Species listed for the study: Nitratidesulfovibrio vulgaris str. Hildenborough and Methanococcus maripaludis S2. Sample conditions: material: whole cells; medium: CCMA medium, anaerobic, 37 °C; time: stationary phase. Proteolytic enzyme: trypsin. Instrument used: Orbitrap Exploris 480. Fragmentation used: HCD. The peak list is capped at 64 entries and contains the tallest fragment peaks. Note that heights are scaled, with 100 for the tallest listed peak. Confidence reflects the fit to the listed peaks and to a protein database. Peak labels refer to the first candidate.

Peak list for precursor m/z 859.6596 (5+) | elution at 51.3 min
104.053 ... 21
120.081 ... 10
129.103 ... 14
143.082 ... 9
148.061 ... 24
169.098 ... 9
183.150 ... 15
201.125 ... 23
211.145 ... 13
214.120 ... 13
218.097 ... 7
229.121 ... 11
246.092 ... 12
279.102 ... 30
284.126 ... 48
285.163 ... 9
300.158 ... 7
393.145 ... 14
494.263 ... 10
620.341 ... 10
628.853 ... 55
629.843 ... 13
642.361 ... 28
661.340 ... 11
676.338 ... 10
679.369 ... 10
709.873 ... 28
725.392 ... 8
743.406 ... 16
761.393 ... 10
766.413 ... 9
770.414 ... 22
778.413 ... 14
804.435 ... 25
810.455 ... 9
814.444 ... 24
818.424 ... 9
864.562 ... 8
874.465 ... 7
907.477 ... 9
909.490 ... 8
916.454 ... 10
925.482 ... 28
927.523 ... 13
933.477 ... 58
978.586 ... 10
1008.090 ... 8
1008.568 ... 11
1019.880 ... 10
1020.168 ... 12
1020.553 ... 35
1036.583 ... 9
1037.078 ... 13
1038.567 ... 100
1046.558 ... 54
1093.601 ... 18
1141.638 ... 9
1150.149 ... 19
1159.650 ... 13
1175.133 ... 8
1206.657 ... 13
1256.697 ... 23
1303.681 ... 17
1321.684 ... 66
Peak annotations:
  642.361 y5
  743.406 y6
  814.444 y7
  927.523 y8
  1036.583 y18^2
  1093.601 y19^2
  925.482 y24^3
  629.843 b10^2
  679.369 b11^2
  874.465 b14^2
  725.392 y6-18
  104.053 immonium M
  1037.078 y18^2 M+1
Leading candidate: LRKDPYLDAWVYNLMTENNIEHLLNPTLIATPEQLR (0.90)
Chemical formula: C194H305N51O57S
Monoisotopic mass: 4293.2256 Da
Error: +8.4 ppm
Explained intensity: 17%
Backbone bonds with an ion: 10 of 35
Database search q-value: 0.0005
Protein match: Damage-control phosphatase ARMT1-like metal-binding domain-containing protein (DVU_1887, Q72AV3)
Organism: Nitratidesulfovibrio vulgaris
Precursor neutral mass: 4293.262 Da
Residues whose order the peaks leave open: L1-W10, N13-L14, M15-E17, N19-L28, P32-R36
Probably co-isolated: EVALDLHFIPADPLLEKLGINME (3+), giving y1 148.061, b2 229.121, y2 279.102, b3 300.158, y3 393.145, y6 676.338, b7 778.413, y7 804.435, y8 933.477, b9 1038.567, y9 1046.558, b11 1206.657, y11 1256.697, b12 1321.684